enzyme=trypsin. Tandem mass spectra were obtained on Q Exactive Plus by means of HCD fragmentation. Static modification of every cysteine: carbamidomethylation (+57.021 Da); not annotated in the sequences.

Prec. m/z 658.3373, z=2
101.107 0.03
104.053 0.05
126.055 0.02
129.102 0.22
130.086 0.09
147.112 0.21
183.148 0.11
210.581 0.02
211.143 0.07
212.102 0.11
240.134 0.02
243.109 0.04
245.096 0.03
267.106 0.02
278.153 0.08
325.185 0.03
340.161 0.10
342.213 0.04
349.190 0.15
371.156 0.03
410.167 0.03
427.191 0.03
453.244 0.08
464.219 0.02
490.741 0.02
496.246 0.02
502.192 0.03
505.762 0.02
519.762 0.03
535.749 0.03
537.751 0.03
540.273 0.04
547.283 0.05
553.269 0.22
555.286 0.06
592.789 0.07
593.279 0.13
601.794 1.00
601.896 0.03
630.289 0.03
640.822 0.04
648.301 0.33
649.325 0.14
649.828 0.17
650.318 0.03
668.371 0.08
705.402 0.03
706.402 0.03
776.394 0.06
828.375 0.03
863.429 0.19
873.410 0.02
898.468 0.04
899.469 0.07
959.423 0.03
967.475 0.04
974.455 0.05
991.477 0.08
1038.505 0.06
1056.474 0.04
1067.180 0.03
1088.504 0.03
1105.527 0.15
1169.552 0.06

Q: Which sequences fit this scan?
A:
  LPNQSKPSDAMK (0.99)

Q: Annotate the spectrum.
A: 147.11: y(1), 278.15: y(2), 349.19: y(3), 464.22: y(4), 648.30: y(6), 776.39: y(7), 863.43: y(8), 991.48: y(9), 496.25: y(9)²⁺, 1105.53: y(10), 553.27: y(10)²⁺, 601.79: y(11)²⁺, 211.14: b(2), 325.19: b(3), 453.24: b(4), 540.27: b(5), 668.37: b(6), 967.48: b(9), 519.76: b(10)²⁺, 1169.55: b(11), 129.10: y(1)-H2O, 130.09: y(1)-NH3, 630.29: y(6)-H2O, 974.46: y(9)-NH3, 1088.50: y(10)-NH3, 592.79: y(11)-H2O²⁺, 593.28: y(11)-NH3²⁺, 183.15: a(2), 649.33: p-H2O²⁺, 649.83: p-NH3²⁺, 212.10: internal-PN, 243.11: internal-NQ, 340.16: internal-PNQ, 371.16: internal-PSDA, 427.19: internal-PNQS, 502.19: internal-PSDAM, 555.29: internal-PNQSK, 101.11: immonium K, 104.05: immonium M

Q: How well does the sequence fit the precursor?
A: The theoretical value, m/z 658.3374, yields a relative error of -0.1 ppm.

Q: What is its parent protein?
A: Uncharacterized protein (AXG93_1955s1000, A0A176W0J1), residues 88 to 99.

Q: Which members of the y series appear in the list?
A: y1, y2, y3, y4, y6, y7, y8, y9, y10 and y11.

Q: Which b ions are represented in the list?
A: b2, b3, b4, b5, b6, b9, b10 and b11.